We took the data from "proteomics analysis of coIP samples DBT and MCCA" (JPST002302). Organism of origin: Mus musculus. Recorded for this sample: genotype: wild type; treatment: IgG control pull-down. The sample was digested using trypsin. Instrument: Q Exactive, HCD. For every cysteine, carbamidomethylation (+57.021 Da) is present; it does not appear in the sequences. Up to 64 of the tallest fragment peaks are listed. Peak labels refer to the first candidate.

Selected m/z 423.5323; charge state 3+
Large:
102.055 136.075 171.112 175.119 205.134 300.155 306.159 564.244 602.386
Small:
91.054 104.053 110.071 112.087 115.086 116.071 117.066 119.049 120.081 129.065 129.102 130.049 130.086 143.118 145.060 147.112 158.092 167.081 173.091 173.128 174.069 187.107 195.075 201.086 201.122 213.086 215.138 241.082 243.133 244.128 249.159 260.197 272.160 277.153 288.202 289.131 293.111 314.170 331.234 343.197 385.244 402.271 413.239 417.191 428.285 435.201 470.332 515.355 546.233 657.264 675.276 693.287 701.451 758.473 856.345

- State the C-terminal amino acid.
  Residue: arginine (R).

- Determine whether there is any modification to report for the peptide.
  No, none to report.

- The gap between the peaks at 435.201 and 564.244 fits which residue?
  A residue mass of 129.043, that of glutamate (E), matches the observed gap of 129.043.

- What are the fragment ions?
  y1 +R (175.119) | y2 +M (306.159) | y3 +E (435.201) | y4 +E (564.244) | y5 +E (693.287) | y6 +Y (856.345) | b2 +VA (171.112) | b3 +E (300.155) | b4 +L (413.239) | y1-NH3 (158.092) | y2-NH3 (289.131) | y3-H2O (417.191) | y4-H2O (546.233) | y5-H2O (675.276) | a2 (143.118) | a3 (272.160) | a4 (385.244) | AE-CO internal (173.091) | AE internal (201.086) | EL-CO internal (215.138) | EL internal (243.133) | LY-CO internal (249.159) | LY internal (277.153) | YE internal (293.111) | AEL internal (314.170) | immonium E (102.055) | immonium M (104.053) | immonium R-NH3 (112.087) | immonium Y (136.075)

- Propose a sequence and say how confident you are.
  VAELYEEEMR (prob. 0.99)

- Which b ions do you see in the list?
  b2, b3 and b4.

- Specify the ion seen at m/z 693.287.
  The peak at m/z 693.287 belongs to y5, i.e. the last 5 residues (EEEMR), charge 1+.